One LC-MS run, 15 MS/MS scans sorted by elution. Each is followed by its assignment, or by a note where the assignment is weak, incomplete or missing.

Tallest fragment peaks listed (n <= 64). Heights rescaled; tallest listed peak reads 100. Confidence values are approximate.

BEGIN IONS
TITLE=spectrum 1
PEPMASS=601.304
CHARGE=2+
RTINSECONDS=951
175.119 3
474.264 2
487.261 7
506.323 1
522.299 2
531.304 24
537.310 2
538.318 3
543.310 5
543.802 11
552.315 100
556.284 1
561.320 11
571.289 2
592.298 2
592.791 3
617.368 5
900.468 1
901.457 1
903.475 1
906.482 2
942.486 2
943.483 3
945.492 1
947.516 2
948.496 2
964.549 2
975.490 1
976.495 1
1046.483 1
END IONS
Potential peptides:
- [+304.2071]-SRS[+79.9663]PSQR (fairly confident, 85%)
- [+304.2071]-S[+79.9663]RSPSQR (doubtful, 10%)
Matched intensity: 60%; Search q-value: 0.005; Protein match: Serine/arginine-rich splicing factor 12 (SRSF12, Q8WXF0); Species: Homo sapiens
Fragment assignments, taking the likeliest candidate: 175.119: y(1); 487.261: y(4); 552.315: parent-H3PO4++; 556.284: y(5)-H3PO4; 592.298: parent-H2O++; 592.791: parent-NH3++; 617.368: b(3)-H3PO4

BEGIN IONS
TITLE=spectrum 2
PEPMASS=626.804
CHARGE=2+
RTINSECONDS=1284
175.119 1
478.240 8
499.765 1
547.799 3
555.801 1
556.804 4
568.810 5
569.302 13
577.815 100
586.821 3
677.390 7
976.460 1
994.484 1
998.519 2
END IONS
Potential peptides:
- [+304.2071]-RTDAYS[+79.9663]R (fairly confident, 90%)
Matched intensity: 77%; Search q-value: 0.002; Protein match: Tuberin (TSC2, P49815); Species: Homo sapiens
Fragment assignments: 175.119: y(1); 478.240: y(4)-H3PO4; 577.815: parent-H3PO4++; 677.390: b(3)

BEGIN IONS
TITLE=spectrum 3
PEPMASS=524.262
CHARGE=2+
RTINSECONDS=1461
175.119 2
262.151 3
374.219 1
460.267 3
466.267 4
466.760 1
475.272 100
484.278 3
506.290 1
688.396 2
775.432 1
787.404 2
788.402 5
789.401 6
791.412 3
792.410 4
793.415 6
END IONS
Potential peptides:
- [+304.2071]-SGGIS[+79.9663]SR (fairly confident, 90%)
Matched intensity: 74%
Fragment assignments: 175.119: y(1); 262.151: y(2); 475.272: parent-H3PO4++; 506.290: b(3); 688.396: b(5)-H3PO4; 775.432: b(6)-H3PO4

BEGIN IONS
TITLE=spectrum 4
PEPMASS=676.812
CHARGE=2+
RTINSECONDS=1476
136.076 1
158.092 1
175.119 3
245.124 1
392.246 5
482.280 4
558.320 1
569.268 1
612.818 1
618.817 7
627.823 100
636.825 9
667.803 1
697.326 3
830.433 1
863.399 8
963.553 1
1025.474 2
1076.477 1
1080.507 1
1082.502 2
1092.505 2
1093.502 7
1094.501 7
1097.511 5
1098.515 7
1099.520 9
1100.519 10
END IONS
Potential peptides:
- [+304.2071]-SPS[+79.9663]QGSYSR (fairly confident, 95%)
Matched intensity: 63%; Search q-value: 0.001; Protein match: Pleckstrin homology domain-containing family A member 6 (PLEKHA6, Q9Y2H5); Species: Homo sapiens
Fragment assignments: 136.076: immonium Y; 158.092: y(1)-NH3; 175.119: y(1); 245.124: y(2)-NH3; 392.246: b(1); 558.320: b(3)-H3PO4; 569.268: y(5); 627.823: parent-H3PO4++; 667.803: parent-H2O++; 697.326: y(6); 830.433: b(6)-H3PO4; 863.399: y(8)-H3PO4; 1080.507: b(8)-H3PO4

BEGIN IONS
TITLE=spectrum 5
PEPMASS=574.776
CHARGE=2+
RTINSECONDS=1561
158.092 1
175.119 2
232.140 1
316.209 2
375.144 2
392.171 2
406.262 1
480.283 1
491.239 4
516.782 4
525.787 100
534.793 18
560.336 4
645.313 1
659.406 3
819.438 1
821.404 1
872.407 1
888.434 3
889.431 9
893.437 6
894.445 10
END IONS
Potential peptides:
- [+304.2071]-TAT[+79.9663]VC[+57.0215]GR (confident, 98%)
Matched intensity: 69%; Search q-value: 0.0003; Protein match: Cdc42 effector protein 2 (CDC42EP2, O14613); Species: Homo sapiens
Fragment assignments: 158.092: y(1)-NH3; 175.119: y(1); 232.140: y(2); 375.144: y(3)-NH3; 392.171: y(3); 406.262: b(1); 491.239: y(4); 525.787: parent-H3PO4++; 560.336: b(3)-H3PO4; 645.313: y(6)-H3PO4; 659.406: b(4)-H3PO4; 819.438: b(5)-H3PO4

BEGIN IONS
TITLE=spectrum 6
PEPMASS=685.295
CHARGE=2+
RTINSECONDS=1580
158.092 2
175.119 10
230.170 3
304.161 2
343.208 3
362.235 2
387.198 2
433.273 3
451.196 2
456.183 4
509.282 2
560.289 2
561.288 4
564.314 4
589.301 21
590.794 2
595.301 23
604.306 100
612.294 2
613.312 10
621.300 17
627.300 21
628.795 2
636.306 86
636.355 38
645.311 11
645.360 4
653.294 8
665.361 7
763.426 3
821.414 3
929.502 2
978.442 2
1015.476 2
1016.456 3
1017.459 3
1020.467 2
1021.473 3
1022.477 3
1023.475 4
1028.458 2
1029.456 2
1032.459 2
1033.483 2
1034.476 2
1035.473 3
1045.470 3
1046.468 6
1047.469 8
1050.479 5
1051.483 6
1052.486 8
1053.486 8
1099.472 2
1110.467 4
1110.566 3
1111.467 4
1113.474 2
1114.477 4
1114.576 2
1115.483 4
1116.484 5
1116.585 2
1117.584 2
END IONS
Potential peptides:
- [+304.2071]-GAMTS[+79.9663]SM[+15.9949]ER (tentative, 50%)
- [+304.2071]-GAMTSS[+79.9663]M[+15.9949]ER (tentative, 45%)
Protein match: Myelin expression factor 2 (MYEF2, Q9P2K5); Species: Homo sapiens
Fragment assignments, taking the likeliest candidate: 158.092: y(1)-NH3; 175.119: y(1); 304.161: y(2); 362.235: b(1); 387.198: y(3)-CH4SO; 433.273: b(2); 451.196: y(3); 564.314: b(3); 636.306: parent-H3PO4++; 653.294: parent-CH4SO++; 665.361: b(4); 821.414: b(6)-H3PO4

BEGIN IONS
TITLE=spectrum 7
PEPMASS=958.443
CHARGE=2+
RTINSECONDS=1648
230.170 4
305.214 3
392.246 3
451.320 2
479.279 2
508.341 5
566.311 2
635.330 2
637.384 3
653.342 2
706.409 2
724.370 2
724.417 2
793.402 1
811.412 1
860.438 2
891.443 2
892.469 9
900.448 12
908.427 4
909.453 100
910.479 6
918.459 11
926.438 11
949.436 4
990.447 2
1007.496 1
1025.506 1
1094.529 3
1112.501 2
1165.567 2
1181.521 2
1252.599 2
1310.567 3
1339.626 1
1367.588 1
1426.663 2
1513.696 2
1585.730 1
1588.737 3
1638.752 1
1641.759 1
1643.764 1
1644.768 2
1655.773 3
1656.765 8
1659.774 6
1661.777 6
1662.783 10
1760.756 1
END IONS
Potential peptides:
- [+304.2071]-SSSSASDGES[+79.9663]EGK[+304.2071] (confident, 99%)
Matched intensity: 67%; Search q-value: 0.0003; Protein match: RNA polymerase II subunit A C-terminal domain phosphatase (CTDP1, Q9Y5B0); Species: Homo sapiens
Fragment assignments: 305.214: whole tag; 392.246: b(1); 451.320: y(1); 479.279: b(2); 508.341: y(2); 566.311: b(3); 635.330: b(4)-H2O; 637.384: y(3); 653.342: b(4); 706.409: y(4)-H3PO4; 793.402: b(6)-H2O; 811.412: b(6); 892.469: y(6)-H3PO4; 908.427: b(7)-H2O; 909.453: parent-H3PO4++; 926.438: b(7); 949.436: parent-H2O++; 990.447: y(6); 1007.496: y(7)-H3PO4; 1094.529: y(8)-H3PO4; 1112.501: b(9); 1165.567: y(9)-H3PO4; 1181.521: b(10)-H3PO4; 1252.599: y(10)-H3PO4; 1310.567: b(11)-H3PO4; 1339.626: y(11)-H3PO4; 1367.588: b(12)-H3PO4; 1426.663: y(12)-H3PO4

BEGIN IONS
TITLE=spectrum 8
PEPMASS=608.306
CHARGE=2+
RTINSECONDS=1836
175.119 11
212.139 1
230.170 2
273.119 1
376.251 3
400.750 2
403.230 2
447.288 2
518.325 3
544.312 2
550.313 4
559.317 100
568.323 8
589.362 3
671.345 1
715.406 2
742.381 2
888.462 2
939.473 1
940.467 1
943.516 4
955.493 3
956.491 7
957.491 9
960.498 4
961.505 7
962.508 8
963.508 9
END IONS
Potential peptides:
- [+304.2071]-AAAAGS[+79.9663]LDR (confident, 99%)
Matched intensity: 66%; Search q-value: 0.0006; Protein match: Inner nuclear membrane protein Man1 (LEMD3, Q9Y2U8); Species: Homo sapiens
Fragment assignments: 175.119: y(1); 273.119: y(2)-NH3; 376.251: b(1); 403.230: y(3); 447.288: b(2); 518.325: b(3); 559.317: parent-H3PO4++; 589.362: b(4); 671.345: y(7)-H3PO4; 715.406: b(6)-H3PO4; 742.381: y(8)-H3PO4; 943.516: b(8)-H3PO4

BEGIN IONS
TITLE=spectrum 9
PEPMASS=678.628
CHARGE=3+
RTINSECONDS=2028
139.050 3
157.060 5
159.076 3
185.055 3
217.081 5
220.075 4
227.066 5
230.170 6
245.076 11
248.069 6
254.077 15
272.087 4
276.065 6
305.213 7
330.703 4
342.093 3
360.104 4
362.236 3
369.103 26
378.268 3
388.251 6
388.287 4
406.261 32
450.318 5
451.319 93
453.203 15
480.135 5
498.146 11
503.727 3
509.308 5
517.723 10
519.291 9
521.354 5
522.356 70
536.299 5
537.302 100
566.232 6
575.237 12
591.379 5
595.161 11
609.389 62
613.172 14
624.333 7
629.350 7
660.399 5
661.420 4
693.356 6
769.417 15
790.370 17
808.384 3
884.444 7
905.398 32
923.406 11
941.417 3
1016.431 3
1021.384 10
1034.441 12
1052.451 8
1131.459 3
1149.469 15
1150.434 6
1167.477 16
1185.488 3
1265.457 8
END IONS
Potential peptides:
- [+304.2071]-TMSS[+79.9663]DDEDC[+57.0215]SAK[+304.2071] (confident, 98%)
Matched intensity: 65%; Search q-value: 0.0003; Protein match: Integrator complex subunit 10 (INTS10, Q9NVR2); Species: Homo sapiens
Fragment assignments: 159.076: SA internal; 217.081: DE-CO internal; 220.075: C[+57.0215]S-CO internal; 227.066: DE-H2O internal; 245.076: DE internal; 248.069: C[+57.0215]S internal; 276.065: DC[+57.0215] internal; 305.213: whole tag; 342.093: DDE-H2O internal; 360.104: DDE internal; 378.268: a(1); 406.261: b(1); 451.319: y(1); 509.308: a(2); 519.291: b(2)-H2O; 522.356: y(2); 537.302: b(2); 591.379: y(3)-H2O; 609.389: y(3); 624.333: b(3); 693.356: b(4)-H3PO4; 769.417: y(4); 808.384: b(5)-H3PO4; 884.444: y(5); 923.406: b(6)-H3PO4; 1021.384: b(6); 1052.451: b(7)-H3PO4; 1150.434: b(7); 1167.477: b(8)-H3PO4; 1265.457: b(8)

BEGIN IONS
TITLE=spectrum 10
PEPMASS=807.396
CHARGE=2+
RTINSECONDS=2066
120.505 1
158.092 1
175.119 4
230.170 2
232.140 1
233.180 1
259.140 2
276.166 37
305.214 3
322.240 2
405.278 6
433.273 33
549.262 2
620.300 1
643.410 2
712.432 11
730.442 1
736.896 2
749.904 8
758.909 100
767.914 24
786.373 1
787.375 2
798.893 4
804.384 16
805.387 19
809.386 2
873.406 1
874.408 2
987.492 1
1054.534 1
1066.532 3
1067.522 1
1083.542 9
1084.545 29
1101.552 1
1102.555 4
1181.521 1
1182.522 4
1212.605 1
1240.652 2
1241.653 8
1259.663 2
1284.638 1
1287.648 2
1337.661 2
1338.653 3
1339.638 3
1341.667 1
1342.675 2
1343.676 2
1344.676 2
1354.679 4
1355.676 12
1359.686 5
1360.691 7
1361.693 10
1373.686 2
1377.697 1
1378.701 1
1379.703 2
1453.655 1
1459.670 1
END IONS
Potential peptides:
- [+304.2071]-QPLS[+79.9663]PSATGDTR (fairly confident, 95%)
Matched intensity: 31%; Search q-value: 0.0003; Protein match: Protein KRBA1 (KRBA1, A5PL33); Species: Homo sapiens
Fragment assignments: 158.092: y(1)-NH3; 175.119: y(1); 259.140: y(2)-NH3; 276.166: y(2); 305.214: whole tag; 405.278: a(1); 433.273: b(1); 549.262: y(5); 620.300: y(6); 643.410: b(3); 712.432: b(4)-H3PO4; 786.373: y(8)-H2O; 804.384: y(8); 873.406: y(9)-H3PO4; 1083.542: y(11)-H3PO4; 1181.521: y(11); 1240.652: b(10)-H3PO4

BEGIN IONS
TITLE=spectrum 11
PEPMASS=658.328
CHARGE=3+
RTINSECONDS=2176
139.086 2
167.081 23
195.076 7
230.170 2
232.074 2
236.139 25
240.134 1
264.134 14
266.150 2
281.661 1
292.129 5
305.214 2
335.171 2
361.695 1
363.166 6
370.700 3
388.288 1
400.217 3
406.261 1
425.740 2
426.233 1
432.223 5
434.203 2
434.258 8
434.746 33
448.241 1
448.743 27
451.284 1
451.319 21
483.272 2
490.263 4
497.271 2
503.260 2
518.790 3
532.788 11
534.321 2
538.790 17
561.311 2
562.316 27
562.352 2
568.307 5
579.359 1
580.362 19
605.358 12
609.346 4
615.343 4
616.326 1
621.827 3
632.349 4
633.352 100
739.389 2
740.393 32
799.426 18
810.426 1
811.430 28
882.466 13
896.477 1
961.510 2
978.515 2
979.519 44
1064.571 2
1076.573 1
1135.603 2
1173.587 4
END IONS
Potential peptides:
- [+304.2071]-EQAPS[+79.9663]PPAAC[+57.0215]EK[+304.2071] (confident, 99%)
Matched intensity: 64%; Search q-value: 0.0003; Protein match: Centrosomal protein of 164 kDa (CEP164, Q9UPV0); Species: Homo sapiens
Fragment assignments: 232.074: AC[+57.0215] internal; 240.134: PAA internal; 266.150: PPA internal; 305.214: whole tag; 361.695: y(3)-H2O++; 370.700: y(3)++; 406.261: a(1); 434.258: b(1); 451.319: y(1); 490.263: y(6)++; 534.321: a(2); 538.790: y(7)++; 562.316: b(2); 562.352: y(2)-H2O; 580.362: y(2); 605.358: a(3); 615.343: b(3)-H2O; 616.326: b(3)-NH3; 621.827: y(9)-H3PO4++; 633.352: b(3); 740.393: y(3); 799.426: b(5)-H3PO4; 811.430: y(4); 882.466: y(5); 896.477: b(6)-H3PO4; 961.510: y(6)-H2O; 979.519: y(6); 1064.571: b(8)-H3PO4; 1076.573: y(7); 1135.603: b(9)-H3PO4

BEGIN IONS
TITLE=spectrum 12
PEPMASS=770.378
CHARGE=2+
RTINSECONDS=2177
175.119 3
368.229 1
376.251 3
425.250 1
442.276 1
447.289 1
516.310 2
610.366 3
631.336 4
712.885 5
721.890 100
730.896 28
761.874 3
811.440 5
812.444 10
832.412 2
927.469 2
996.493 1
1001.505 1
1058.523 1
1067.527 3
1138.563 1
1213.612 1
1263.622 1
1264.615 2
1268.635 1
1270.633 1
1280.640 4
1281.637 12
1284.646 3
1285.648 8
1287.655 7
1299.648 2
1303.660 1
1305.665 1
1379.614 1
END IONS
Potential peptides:
- [+304.2071]-AAS[+79.9663]DSNPAGPLR (fairly confident, 90%)
Matched intensity: 11%; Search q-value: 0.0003; Protein match: Methyltransferase-like protein 22 (METTL22, Q9BUU2); Species: Homo sapiens
Fragment assignments: 175.119: y(1); 368.229: y(3)-NH3; 376.251: b(1); 425.250: y(4)-NH3; 442.276: y(4); 447.289: b(2); 516.310: b(3)-H3PO4; 610.366: y(6); 631.336: b(4)-H3PO4; 811.440: y(8); 832.412: b(6)-H3PO4

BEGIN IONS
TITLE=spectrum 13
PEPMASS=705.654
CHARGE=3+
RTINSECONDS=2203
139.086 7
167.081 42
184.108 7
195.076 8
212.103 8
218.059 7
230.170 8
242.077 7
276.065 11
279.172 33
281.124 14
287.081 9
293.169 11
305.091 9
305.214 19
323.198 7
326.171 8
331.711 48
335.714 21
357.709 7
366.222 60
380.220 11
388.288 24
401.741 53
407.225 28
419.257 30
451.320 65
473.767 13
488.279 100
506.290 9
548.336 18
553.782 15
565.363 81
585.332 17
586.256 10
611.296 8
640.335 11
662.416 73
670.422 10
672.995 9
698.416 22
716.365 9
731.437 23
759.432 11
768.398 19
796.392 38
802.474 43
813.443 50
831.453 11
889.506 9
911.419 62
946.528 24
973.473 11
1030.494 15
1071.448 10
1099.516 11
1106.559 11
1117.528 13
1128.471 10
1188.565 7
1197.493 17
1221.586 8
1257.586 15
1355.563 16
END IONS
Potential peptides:
- [+304.2071]-NS[+79.9663]PLDC[+57.0215]GSAS[+79.9663]PNK[+304.2071] (confident, 99%)
Matched intensity: 79%; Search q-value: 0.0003; Protein match: Ankyrin repeat domain-containing protein 17 (ANKRD17, O75179); Species: Homo sapiens
Fragment assignments: 184.108: PN-CO internal; 212.103: PN internal; 218.059: C[+57.0215]G internal; 276.065: DC[+57.0215] internal; 287.081: C[+57.0215]GS-H2O internal; 305.091: C[+57.0215]GS internal; 305.214: whole tag; 323.198: y(3)-NH3++; 326.171: PLD internal; 331.711: y(3)++; 366.222: y(4)-H3PO4++; 401.741: y(5)-H3PO4++; 419.257: b(1); 451.320: y(1); 473.767: y(7)-H3PO4++; 488.279: b(2)-H3PO4; 548.336: y(2)-NH3; 553.782: y(8)-H3PO4++; 565.363: y(2); 585.332: b(3)-H3PO4; 586.256: b(2); 611.296: y(9)-H3PO4++; 662.416: y(3); 672.995: parent-H3PO4+++; 698.416: b(4)-H3PO4; 716.365: y(11)-H3PO4++; 731.437: y(4)-H3PO4; 768.398: a(4); 796.392: b(4); 802.474: y(5)-H3PO4; 813.443: b(5)-H3PO4; 889.506: y(6)-H3PO4; 911.419: b(5); 946.528: y(7)-H3PO4; 973.473: b(6)-H3PO4; 1030.494: b(7)-H3PO4; 1071.448: b(6); 1106.559: y(8)-H3PO4; 1117.528: b(8)-H3PO4; 1128.471: b(7); 1188.565: b(9)-H3PO4; 1197.493: b(8)-H2O; 1221.586: y(9)-H3PO4; 1355.563: b(10)-H3PO4

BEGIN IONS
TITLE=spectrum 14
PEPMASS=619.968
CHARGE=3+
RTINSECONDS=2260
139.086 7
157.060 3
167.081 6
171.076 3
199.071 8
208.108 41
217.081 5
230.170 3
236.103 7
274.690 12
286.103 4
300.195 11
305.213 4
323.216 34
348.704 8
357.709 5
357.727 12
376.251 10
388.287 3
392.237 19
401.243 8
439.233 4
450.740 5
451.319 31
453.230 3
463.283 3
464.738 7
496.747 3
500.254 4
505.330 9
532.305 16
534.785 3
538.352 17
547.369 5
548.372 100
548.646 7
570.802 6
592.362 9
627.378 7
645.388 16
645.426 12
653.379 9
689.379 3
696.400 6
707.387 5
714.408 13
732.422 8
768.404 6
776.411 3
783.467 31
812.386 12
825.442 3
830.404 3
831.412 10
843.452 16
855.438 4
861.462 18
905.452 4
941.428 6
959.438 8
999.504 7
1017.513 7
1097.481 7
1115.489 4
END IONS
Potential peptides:
- [+304.2071]-ASS[+79.9663]LSESS[+79.9663]PPK[+304.2071] (fairly confident, 95%)
Matched intensity: 49%; Protein match: LIM domain and actin-binding protein 1 (LIMA1, Q9UHB6); Species: Homo sapiens
Fragment assignments: 199.071: SE-H2O internal; 217.081: SE internal; 274.690: y(2)++; 305.213: whole tag; 323.216: y(3)++; 357.727: y(4)-H3PO4++; 376.251: b(1); 401.243: y(5)-H3PO4++; 451.319: y(1); 463.283: b(2); 532.305: b(3)-H3PO4; 548.372: y(2); 645.388: b(4)-H3PO4; 645.426: y(3); 732.422: b(5)-H3PO4; 812.386: b(5)-H2O; 830.404: b(5); 861.462: b(6)-H3PO4; 941.428: b(6)-H2O; 959.438: b(6); 1115.489: b(8)-H3PO4

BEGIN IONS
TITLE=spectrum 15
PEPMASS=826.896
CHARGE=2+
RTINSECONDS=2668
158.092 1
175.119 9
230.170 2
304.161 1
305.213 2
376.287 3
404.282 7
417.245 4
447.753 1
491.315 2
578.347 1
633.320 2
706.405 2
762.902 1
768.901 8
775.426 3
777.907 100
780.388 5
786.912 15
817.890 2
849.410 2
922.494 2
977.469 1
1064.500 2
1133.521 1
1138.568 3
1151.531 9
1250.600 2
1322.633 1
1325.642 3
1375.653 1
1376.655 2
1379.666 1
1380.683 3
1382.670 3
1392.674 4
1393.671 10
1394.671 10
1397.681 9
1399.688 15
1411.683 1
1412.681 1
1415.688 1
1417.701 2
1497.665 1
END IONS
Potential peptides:
- [+304.2071]-VSSQS[+79.9663]FSEIER (confident, 99%)
Matched intensity: 63%; Protein match: ADP-ribosylation factor GTPase-activating protein 2 (ARFGAP2, Q8N6H7); Species: Homo sapiens
Fragment assignments: 158.092: y(1)-NH3; 175.119: y(1); 304.161: y(2); 305.213: whole tag; 376.287: a(1); 404.282: b(1); 417.245: y(3); 491.315: b(2); 578.347: b(3); 633.320: y(5); 706.405: b(4); 775.426: b(5)-H3PO4; 777.907: parent-H3PO4++; 780.388: y(6); 817.890: parent-H2O++; 849.410: y(7)-H3PO4; 922.494: b(6)-H3PO4; 977.469: y(8)-H3PO4; 1064.500: y(9)-H3PO4; 1138.568: b(8)-H3PO4; 1151.531: y(10)-H3PO4; 1380.683: b(10)-H3PO4

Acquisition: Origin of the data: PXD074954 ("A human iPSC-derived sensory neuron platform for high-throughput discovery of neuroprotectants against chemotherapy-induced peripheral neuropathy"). Origin (species): Homo sapiens. SDS lysis, reduction/alkylation, methanol/chloroform precipitation, Lys-C/trypsin digestion, Fe-NTA phosphopeptide enrichment, TMTpro 18plex labelling, high-pH reversed-phase fractionation into 24 fractions, LC-MS/MS on Orbitrap Ascend. The sample: run type: fraction series; extract: Fe-NTA phosphopeptide enrichment; fraction: 9. Cleavage enzyme: trypsin. The mass spectrometer used was Orbitrap Ascend, with HCD as the fragmentation method.